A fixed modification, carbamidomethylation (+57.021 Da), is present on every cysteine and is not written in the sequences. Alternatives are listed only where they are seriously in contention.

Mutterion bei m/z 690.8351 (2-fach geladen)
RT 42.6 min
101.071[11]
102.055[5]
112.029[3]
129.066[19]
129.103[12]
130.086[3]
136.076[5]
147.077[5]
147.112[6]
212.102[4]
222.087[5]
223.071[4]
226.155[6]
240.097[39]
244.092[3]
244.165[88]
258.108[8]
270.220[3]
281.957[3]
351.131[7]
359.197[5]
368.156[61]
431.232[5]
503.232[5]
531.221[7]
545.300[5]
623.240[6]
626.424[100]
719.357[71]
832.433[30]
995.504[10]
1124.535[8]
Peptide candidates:
* EQQYISSSVDPK, firm, 99%
Calculated mass: 1379.6569 Da | Bond coverage: 7 of 11 | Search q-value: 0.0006 | Protein's organism: Drosophila melanogaster | Order taken from the database: E1-Q2, S6-V9
Ions assigned:
m/z 147.112: y1
m/z 244.165: y2
m/z 359.197: y3
m/z 719.357: y7
m/z 832.433: y8
m/z 995.504: y9
m/z 258.108: b2
m/z 129.103: y1-18
m/z 130.086: y1-17
m/z 226.155: y2-18
m/z 240.097: b2-18
m/z 368.156: b3-18
m/z 531.221: b4-18
m/z 102.055: a1
m/z 101.071: Q immonium
m/z 136.076: Y immonium

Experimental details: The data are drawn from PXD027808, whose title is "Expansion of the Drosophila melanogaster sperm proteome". The sample derives from Drosophila melanogaster. Recorded for this sample: strain: w1118; material: sperm from seminal vesicles; time: 7 days old; medium: cornmeal medium. The proteins had been digested by trypsin. Source instrument: Q Exactive.